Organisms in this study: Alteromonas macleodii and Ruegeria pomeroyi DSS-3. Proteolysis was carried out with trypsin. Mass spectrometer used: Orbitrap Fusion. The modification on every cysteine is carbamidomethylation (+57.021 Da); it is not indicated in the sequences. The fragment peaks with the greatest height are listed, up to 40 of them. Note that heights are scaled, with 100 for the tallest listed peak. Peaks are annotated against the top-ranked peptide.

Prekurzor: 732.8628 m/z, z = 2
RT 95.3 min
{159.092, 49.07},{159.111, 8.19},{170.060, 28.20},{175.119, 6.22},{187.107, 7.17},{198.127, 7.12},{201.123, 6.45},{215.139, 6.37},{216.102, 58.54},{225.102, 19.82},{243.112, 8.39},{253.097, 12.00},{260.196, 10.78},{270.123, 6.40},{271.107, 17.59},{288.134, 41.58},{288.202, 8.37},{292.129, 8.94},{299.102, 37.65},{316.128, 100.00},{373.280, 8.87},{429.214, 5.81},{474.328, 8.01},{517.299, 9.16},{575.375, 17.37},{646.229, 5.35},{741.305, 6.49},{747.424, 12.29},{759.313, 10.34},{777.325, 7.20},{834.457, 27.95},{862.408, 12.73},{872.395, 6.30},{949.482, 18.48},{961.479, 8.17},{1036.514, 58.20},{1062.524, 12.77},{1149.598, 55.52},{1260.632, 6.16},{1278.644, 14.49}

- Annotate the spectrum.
  y2 +LK at 260.196; y3 +L at 373.280; y4 +T at 474.328; y5 +T at 575.375; y7 +GD at 747.424; y8 +S at 834.457; y9 +D at 949.482; y10 +S at 1036.514; y11 +I at 1149.598; y12 +E at 1278.644; b2 +WE at 316.128; b3 +I at 429.214; y12-18 at 1260.632; a2 at 288.134; internal IS at 201.123; internal TL at 215.139; imm W at 159.092

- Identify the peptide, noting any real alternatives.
  WEISDSGDTTLLK [99%]

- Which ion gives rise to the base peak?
  The peak at m/z 316.128 is b2: the first 2 residues (WE), charge 1+.